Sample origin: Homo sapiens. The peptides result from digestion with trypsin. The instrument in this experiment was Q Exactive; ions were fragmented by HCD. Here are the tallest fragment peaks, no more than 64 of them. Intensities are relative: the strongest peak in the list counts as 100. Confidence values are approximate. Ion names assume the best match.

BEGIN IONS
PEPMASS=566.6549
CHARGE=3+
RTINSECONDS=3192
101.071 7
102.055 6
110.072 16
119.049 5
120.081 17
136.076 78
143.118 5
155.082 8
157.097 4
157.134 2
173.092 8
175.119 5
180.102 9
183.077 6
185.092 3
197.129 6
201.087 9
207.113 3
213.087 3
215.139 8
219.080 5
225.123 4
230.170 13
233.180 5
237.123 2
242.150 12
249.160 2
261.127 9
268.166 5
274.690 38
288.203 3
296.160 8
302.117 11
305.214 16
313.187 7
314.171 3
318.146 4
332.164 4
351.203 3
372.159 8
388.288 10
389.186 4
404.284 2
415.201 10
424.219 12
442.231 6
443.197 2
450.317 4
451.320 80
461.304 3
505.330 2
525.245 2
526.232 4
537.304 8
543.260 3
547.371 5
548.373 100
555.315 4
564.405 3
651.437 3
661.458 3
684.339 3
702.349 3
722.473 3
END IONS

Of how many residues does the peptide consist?
It contains 12 residues.

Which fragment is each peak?
y1 +K[TMTpro] at 451.320; y2 +P at 548.373; y2++ at 274.690; y3 +L at 661.458; b2 +EA at 201.087; b3 +L at 314.171; b4 +Q at 442.231; b5 +L at 555.315; b6 +M[Oxidation] at 702.349; b2-H2O at 183.077; b3-H2O at 296.160; b4-H2O at 424.219; b5-H2O at 537.304; b6-H2O at 684.339; a1 at 102.055; a2 at 173.092; internal M[Oxidation]A at 219.080; internal LQ at 242.150; internal LM[Oxidation] at 261.127; internal ALQ at 313.187; internal LM[Oxidation]A at 332.164; internal QLM[Oxidation] at 389.186; imm Q at 101.071; imm Y at 136.076; intact tag at 305.214

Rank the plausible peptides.
EALQLM[Oxidation]ATYLPK[TMTpro] [99%]

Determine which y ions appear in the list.
y1, y2 and y3.